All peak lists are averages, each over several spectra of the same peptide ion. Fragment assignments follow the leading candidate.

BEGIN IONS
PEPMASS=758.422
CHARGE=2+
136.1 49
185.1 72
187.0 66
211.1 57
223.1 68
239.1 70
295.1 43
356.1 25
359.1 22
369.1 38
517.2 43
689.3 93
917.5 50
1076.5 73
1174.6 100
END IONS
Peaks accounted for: 517.2 y5; 689.3 y7 +AT; 917.5 y9 +EV; 1174.6 y12 +VAS
Match: [Acetyl]-SIVVASEVATALASR - 90%
Molecular formula: C65H114N18O23
Theoretical neutral mass: 1514.8304 Da
Bonds covered: 4 of 14

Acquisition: The analysed material came from Zea mays. Ion dissociation was performed by HCD. Fragments were measured at unit resolution, so match them within 0.5 m/z.